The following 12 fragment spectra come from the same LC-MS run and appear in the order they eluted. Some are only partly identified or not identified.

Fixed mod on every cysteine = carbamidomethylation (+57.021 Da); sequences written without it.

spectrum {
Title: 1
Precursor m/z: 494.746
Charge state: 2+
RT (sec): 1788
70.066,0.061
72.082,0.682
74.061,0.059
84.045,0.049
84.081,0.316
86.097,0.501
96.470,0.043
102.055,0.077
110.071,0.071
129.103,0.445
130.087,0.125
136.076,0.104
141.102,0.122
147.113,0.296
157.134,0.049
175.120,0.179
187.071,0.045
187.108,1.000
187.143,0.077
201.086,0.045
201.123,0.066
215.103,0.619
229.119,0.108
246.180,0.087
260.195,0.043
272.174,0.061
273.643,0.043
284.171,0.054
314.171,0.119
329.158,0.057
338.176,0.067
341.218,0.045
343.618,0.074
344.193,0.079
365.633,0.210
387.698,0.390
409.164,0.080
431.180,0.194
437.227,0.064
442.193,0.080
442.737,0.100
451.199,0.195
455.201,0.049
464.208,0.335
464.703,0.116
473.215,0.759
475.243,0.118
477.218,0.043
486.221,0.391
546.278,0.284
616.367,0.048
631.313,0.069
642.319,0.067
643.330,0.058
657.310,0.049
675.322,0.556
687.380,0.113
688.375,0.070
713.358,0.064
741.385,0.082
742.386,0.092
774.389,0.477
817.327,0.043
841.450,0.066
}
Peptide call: DVVEAHYR
Certainty: 0.98
Backbone bonds with an ion: 5 of 7
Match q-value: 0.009
Neutral mass: 987.477 Da
Ions assigned: a2 187.108, V immonium 72.082, b2 215.103, y5 675.322, y6 774.389, y6^2+ 387.698, y4 546.278, y1 175.120, b3 314.171, y3 475.243, int(VE) 229.119, Y immonium 136.076, E immonium 102.055, H immonium 110.071, int(VE-CO) 201.123, y5-H2O^2+ 329.158, E-H2O immonium 84.045, y5-H2O 657.310, int(EA) 201.086, y4^2+ 273.643

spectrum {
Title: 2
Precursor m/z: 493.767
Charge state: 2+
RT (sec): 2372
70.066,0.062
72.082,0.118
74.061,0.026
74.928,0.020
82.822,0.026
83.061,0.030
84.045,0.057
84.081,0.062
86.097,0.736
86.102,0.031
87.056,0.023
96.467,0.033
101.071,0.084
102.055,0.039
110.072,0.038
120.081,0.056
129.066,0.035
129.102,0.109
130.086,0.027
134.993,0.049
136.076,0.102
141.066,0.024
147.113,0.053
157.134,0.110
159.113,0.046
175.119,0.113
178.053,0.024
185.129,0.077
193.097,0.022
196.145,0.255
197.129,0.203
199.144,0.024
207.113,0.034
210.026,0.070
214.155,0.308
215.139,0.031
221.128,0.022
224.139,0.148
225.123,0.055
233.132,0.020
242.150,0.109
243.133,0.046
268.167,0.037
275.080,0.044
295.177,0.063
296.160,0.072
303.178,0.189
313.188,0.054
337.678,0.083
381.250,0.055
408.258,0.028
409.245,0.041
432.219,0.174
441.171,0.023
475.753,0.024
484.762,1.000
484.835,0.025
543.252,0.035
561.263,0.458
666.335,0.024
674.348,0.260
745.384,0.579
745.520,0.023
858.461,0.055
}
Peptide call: QLALEEQR
Certainty: 0.99
Backbone bonds with an ion: 7 of 7
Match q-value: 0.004
Taxon: Pristionchus pacificus
Neutral mass: 985.519 Da
Ions assigned: p-H2O^2+ 484.762, L/I immonium 86.097, y6 745.384, y4 561.263, a2 214.155, y5 674.348, y2 303.178, y3 432.219, b2-H2O 224.139, y1 175.119, int(LA-CO) 157.134, b2 242.150, a1 101.071, y5^2+ 337.678, int(LA) 185.129, b3-NH3 296.160, b3-H2O 295.177, E-H2O immonium 84.045, b2-NH3 225.123, y7 858.461, b3 313.188, int(LE) 243.133, b4-NH3 409.245, E immonium 102.055, y4-H2O 543.252, int(LE-CO) 215.139, b4-H2O 408.258

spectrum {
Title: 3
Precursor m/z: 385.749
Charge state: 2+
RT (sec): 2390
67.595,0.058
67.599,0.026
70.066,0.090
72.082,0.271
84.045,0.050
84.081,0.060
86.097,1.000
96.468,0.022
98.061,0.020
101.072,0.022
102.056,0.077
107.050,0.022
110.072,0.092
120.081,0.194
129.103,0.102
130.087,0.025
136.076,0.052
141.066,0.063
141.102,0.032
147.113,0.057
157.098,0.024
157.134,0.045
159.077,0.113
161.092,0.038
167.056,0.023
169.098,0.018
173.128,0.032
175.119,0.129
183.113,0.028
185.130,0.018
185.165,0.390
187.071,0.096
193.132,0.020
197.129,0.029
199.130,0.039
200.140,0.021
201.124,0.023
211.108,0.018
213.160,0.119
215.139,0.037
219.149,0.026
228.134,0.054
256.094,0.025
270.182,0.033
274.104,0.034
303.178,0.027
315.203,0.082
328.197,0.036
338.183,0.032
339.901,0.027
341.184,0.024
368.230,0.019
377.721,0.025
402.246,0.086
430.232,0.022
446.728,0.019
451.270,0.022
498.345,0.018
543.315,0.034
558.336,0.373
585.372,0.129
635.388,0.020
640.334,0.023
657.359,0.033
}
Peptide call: LVGVVAGR
Certainty: 0.50
Neutral mass: 769.483 Da
Ions assigned: L/I immonium 86.097, a2 185.165, y6 558.336, V immonium 72.082, y1 175.119, b2 213.160, int(VG-CO) 129.103, y4 402.246, int(VAG) 228.134, b3 270.182, y3 303.178, int(VG) 157.098

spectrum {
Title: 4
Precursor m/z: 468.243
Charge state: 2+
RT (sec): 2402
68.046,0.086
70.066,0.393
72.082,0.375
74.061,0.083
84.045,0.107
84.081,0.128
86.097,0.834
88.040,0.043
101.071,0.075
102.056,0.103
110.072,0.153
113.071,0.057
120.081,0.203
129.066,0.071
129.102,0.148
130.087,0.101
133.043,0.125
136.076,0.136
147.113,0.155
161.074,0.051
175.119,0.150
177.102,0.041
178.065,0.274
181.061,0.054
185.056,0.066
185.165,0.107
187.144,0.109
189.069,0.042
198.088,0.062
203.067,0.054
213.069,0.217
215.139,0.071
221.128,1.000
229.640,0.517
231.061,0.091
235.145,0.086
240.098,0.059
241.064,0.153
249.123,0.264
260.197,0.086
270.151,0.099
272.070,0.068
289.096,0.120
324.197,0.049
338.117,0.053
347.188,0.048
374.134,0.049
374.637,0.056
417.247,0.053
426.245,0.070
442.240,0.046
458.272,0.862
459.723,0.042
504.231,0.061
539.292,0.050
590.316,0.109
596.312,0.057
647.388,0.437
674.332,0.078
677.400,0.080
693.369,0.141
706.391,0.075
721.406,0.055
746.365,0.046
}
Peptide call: no peptide assigned
Neutral mass: 934.471 Da

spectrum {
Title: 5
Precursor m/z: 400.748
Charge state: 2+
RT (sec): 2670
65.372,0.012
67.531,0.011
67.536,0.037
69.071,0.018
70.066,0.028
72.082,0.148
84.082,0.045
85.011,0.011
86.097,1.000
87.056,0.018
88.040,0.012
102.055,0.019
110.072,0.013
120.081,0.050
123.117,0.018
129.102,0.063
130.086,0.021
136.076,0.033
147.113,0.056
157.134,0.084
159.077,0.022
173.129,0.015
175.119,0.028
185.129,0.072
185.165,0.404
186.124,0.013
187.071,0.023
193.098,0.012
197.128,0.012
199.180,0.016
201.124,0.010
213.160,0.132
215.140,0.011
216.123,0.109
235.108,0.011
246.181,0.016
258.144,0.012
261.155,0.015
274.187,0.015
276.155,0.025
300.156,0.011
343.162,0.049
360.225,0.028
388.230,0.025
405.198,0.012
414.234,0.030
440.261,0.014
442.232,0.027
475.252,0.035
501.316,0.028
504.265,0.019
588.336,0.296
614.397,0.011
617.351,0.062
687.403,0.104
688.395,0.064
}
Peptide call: IVLDNVK
Certainty: 0.95
Backbone bonds with an ion: 6 of 6
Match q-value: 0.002
Neutral mass: 799.481 Da
Ions assigned: L/I immonium 86.097, a2 185.165, y5 588.336, V immonium 72.082, b2 213.160, y6 687.403, y1-H2O 129.102, y1 147.113, int(LDN) 343.162, K-NH3 immonium 84.082, y4 475.252, y3 360.225, int(VLDN) 442.232, y1-NH3 130.086, N immonium 87.056, y2 246.181, D immonium 88.040

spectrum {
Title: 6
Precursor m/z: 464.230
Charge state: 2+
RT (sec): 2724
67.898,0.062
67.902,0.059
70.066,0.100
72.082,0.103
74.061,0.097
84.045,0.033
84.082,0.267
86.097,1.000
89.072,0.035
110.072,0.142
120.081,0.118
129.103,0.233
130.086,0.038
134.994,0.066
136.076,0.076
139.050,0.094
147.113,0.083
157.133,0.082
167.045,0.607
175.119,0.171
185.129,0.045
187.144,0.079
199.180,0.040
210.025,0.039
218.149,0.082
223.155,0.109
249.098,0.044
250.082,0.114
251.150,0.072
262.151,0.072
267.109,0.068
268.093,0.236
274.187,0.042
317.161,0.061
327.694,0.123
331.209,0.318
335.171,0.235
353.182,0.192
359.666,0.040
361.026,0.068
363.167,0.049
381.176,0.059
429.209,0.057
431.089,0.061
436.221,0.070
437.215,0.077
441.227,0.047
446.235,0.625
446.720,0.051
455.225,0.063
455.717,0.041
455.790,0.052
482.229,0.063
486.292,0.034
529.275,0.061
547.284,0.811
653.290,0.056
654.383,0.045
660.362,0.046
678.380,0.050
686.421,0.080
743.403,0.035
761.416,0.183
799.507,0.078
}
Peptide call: none found
Neutral mass: 926.445 Da

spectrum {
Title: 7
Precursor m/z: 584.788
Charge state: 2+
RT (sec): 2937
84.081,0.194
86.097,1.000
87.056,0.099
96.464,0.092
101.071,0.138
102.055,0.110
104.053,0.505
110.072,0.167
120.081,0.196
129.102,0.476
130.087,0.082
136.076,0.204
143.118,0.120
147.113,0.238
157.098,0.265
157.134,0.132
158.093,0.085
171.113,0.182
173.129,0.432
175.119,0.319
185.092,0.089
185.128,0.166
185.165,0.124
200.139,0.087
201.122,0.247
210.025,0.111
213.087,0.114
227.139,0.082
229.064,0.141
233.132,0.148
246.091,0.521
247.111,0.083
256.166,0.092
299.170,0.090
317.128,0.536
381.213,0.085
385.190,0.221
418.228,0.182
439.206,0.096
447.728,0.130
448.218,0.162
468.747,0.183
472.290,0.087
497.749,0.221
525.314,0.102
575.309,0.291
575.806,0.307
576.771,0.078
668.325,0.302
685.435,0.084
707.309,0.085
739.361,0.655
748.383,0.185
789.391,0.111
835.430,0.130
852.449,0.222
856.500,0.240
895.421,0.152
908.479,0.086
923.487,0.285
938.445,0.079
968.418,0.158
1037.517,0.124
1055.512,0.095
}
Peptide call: MNALAGTEYAK
Certainty: 0.98
Backbone bonds with an ion: 6 of 10
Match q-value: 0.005
Taxon: Pristionchus pacificus
Neutral mass: 1167.561 Da
Ions assigned: L/I immonium 86.097, y7 739.361, b3 317.128, b2 246.091, M immonium 104.053, y1-H2O 129.102, y6 668.325, y9 923.487, y2-NH3 201.122, y1 147.113, y8 852.449, Y immonium 136.076, K-NH3 immonium 84.081, int(AL) 185.128, b2-NH3 229.064, int(AL-CO) 157.134, E immonium 102.055, N immonium 87.056, int(ALA) 256.166, int(NAL) 299.170, y2-H2O 200.139, y3 381.213, y1-NH3 130.087

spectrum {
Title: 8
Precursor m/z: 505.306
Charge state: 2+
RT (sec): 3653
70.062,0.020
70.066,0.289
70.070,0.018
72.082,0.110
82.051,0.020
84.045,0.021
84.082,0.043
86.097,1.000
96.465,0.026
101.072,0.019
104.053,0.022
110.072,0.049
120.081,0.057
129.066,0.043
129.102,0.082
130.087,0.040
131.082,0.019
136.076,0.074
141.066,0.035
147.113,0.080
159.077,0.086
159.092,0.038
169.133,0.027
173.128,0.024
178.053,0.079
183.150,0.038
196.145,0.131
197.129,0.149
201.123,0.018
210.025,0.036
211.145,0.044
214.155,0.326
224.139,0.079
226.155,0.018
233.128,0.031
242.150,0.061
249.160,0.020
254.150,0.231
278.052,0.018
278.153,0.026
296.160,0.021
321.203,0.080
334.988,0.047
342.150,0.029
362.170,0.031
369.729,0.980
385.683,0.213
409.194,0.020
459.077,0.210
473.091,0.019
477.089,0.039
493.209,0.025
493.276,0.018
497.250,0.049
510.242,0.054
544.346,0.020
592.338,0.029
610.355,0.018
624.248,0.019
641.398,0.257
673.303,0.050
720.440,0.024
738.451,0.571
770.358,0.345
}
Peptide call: ASLPPGLQVK
Certainty: 0.85
Backbone bonds with an ion: 5 of 9
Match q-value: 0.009
Taxon: Pristionchus pacificus
Neutral mass: 1008.597 Da
Ions assigned: L/I immonium 86.097, y7^2+ 369.729, y7 738.451, int(LQ-CO) 214.155, P immonium 70.066, y6 641.398, b3-H2O 254.150, V immonium 72.082, b2 159.077, y1-H2O 129.102, y1 147.113, y6^2+ 321.203, int(LQ) 242.150, int(LP) 211.145, K-NH3 immonium 84.082, y1-NH3 130.087, int(LP-CO) 183.150, b2-H2O 141.066, int(SL-CO) 173.128, Q-NH3 immonium 84.045, y5 544.346, a2 131.082, Q immonium 101.072, int(PPGLQ) 493.276, int(SL) 201.123

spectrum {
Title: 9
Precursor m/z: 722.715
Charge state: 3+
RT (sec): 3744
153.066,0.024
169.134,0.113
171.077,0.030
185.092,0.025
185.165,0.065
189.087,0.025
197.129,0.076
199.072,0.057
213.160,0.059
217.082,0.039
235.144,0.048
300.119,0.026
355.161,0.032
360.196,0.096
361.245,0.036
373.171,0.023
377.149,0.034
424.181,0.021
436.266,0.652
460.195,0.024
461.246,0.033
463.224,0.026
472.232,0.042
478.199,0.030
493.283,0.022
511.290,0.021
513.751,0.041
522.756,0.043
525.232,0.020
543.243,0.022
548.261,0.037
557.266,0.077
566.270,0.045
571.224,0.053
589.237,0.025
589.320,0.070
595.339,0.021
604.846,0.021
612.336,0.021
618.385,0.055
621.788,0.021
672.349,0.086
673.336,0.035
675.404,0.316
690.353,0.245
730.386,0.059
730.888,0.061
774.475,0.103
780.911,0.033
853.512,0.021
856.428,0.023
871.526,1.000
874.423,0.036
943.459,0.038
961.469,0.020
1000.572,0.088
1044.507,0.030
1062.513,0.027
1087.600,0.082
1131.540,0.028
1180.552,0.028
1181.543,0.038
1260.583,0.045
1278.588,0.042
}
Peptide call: unidentified
Neutral mass: 2165.123 Da

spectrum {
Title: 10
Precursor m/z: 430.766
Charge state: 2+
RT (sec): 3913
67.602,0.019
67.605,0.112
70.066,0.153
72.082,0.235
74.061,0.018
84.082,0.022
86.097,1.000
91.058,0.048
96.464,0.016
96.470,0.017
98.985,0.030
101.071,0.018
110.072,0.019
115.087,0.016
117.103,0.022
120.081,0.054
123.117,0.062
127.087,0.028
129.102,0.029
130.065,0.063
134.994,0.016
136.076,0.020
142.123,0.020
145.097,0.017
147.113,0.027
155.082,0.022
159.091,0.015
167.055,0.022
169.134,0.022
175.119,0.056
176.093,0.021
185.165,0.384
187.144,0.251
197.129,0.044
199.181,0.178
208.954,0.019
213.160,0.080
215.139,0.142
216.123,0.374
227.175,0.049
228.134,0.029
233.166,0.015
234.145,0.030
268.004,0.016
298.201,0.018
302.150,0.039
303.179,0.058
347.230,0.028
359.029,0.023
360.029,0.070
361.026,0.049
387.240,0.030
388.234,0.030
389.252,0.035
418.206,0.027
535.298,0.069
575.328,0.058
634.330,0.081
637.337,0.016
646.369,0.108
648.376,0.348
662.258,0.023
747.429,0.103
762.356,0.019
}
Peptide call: LVGPFISK
Certainty: 0.40
Neutral mass: 859.517 Da
Ions assigned: L/I immonium 86.097, a2 185.165, y6 648.376, V immonium 72.082, P immonium 70.066, b2 213.160, F immonium 120.081, int(GPF) 302.150, y2 234.145, y1-H2O 129.102, int(GP-CO) 127.087, y3 347.230, y1 147.113, int(GP) 155.082, K-NH3 immonium 84.082

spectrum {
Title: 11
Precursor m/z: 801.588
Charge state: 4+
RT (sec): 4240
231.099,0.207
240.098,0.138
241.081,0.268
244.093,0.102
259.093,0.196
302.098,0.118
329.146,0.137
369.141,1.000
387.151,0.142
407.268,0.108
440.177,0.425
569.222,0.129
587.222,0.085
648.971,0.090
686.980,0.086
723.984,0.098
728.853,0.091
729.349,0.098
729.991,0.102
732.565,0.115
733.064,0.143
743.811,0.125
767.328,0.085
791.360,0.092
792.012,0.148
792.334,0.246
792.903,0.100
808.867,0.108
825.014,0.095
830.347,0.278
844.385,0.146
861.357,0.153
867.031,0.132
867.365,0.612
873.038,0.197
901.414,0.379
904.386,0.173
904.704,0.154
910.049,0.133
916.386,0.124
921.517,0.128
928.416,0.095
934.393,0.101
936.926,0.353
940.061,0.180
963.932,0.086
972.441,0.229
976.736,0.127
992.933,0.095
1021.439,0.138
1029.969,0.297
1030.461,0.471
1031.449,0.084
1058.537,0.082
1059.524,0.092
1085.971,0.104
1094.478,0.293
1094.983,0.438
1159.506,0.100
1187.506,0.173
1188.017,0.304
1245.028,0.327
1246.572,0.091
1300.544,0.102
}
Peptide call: EEQAEQDGEEDAANACHNFGVNHEDFLK
Certainty: 0.99
Backbone bonds with an ion: 15 of 27
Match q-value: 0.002
Taxon: Pristionchus pacificus
Neutral mass: 3202.323 Da
Ions assigned: b3-H2O 369.141, y19^2+ 13C 1094.983, b4-H2O 440.177, y15^2+ 901.414, y16^2+ 936.926, y22^2+ 1245.028, y21^2+ 13C 1188.017, y18^2+ 1029.969, y19^2+ 1094.478, y22^3+ 830.347, b2-H2O 241.081, y17^2+ 972.441, a2 231.099, y23^3+ 873.038, b2 259.093, y21^2+ 1187.506, y21^3+ 792.012, y14^2+ 844.385, b3 387.151, y18-NH3^2+ 1021.439, int(EQA) 329.146, b5-H2O 569.222, int(DGE) 302.098, y13^2+ 808.867, y3 407.268, y19-NH3^2+ 1085.971, y23-NH3^2+ 1300.544, int(QD) 244.093, y19^3+ 729.991, y12^2+ 13C 729.349, y16-NH3^2+ 928.416, y12^2+ 728.853, y18^3+ 686.980, y17-NH3^2+ 963.932, b5 587.222, y9 1058.537

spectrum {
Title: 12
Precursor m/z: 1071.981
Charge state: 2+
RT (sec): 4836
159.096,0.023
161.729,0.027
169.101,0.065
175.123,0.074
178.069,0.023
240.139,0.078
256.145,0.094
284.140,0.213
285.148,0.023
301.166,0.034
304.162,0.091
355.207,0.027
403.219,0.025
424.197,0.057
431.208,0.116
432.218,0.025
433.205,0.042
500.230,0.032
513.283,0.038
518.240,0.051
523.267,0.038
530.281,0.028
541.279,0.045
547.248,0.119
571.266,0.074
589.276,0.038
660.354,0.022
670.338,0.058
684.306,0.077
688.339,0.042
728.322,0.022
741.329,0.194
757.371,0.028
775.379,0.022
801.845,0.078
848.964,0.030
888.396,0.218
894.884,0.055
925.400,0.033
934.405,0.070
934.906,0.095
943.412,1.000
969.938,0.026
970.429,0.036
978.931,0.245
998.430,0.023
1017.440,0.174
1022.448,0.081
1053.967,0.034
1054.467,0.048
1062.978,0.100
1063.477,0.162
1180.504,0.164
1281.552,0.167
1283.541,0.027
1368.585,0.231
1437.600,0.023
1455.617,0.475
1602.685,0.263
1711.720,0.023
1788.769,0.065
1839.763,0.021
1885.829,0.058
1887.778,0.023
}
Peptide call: VSAPWFSSTYEFGHNEER
Certainty: 0.98
Backbone bonds with an ion: 16 of 17
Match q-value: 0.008
Taxon: Pristionchus pacificus
Neutral mass: 2141.947 Da
Ions assigned: y15^2+ 943.412, y12 1455.617, y13 1602.685, y16^2+ 978.931, y11 1368.585, y7 888.396, int(PW) 284.140, y6 741.329, y8 1017.440, y10 1281.552, y9 1180.504, p-NH3^2+ 1063.477, y4 547.248, int(PWF) 431.208, p-H2O^2+ 1062.978, y15-NH3^2+ 934.906, int(PW-CO) 256.145, y2 304.162, y17^2+ 1022.448, y13^2+ 801.845, y5 684.306, y15-H2O^2+ 934.405, y14 1788.769, y15 1885.829, b6-H2O 670.338, y14^2+ 894.884, int(PWFS) 518.240, b5 541.279, y3 433.205, b5-H2O 523.267, a5 513.283, b7-H2O 757.371, y12-H2O 1437.600, b7 775.379

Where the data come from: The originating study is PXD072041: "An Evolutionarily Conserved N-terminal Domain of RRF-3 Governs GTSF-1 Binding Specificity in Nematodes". The study covers Caenorhabditis briggsae and Pristionchus pacificus. The study tests whether the nematode GTSF-1 binds the RNA-dependent RNA polymerase RRF-3, rather than PIWI, across nematode species, and maps the binding domain. Immunoprecipitation with mass spectrometry of GTSF-1 from gravid adult lysates of C. briggsae and P. pacificus was compared with rabbit IgG control pull-downs or gtsf-1 deletion animals, with 4 biological replicates. Experimental condition: material: whole animals (gravid adults); genotype: wild type; treatment: IgG control (rabbit IgG); time: adult; extract: immunoprecipitation. For digestion, trypsin was used. Instrument = Q Exactive Plus; fragmentation = HCD.